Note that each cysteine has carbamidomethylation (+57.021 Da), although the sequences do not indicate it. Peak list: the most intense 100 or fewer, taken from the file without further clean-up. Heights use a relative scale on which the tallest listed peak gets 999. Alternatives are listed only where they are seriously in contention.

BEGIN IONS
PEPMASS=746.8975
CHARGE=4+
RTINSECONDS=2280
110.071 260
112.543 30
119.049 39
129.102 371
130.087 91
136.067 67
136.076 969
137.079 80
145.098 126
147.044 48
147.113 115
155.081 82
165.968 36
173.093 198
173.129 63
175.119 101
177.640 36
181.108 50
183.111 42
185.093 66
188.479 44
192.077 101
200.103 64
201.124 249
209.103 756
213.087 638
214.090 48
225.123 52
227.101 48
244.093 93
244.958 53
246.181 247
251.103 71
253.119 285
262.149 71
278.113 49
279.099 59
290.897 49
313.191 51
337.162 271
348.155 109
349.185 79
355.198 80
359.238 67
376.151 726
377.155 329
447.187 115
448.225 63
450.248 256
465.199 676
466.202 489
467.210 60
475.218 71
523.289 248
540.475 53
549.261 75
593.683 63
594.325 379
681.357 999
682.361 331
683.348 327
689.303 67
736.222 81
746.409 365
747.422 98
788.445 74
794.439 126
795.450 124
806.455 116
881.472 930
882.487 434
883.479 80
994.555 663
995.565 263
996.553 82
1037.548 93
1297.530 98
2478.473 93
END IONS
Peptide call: AKRAHQ[Deamidated]LPGHLTQEHDAVLSLSAYNVK
Est. probability: 75%
Competing matches: AKRAHQLPGHLTQ[Deamidated]EHDAVLSLSAYNVK 10%; another sequence or form 15%
Same sequence; the site is what is uncertain.
Precursor neutral mass: 2983.561 Da
Labelled peaks for the leading candidate:
- Imm-H, 110.07
- y1-H2O, 129.10
- y1-NH3, 130.09
- Imm-Y, 136.08
- Imm-Y isotope, 137.08
- y1, 147.11
- b2-NH3, 183.11
- y2, 246.18
- y4++, 262.15
- y4, 523.29
- y5, 594.33
- y6, 681.36
- y6 isotope, 682.36
- b7-H2O, 788.45
- y7, 794.44
- y7 isotope, 795.45
- b7, 806.46
- y8, 881.47
- y9, 994.56
- y9 isotope, 995.57

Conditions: The material is from Homo sapiens. Precursors were fragmented using HCD.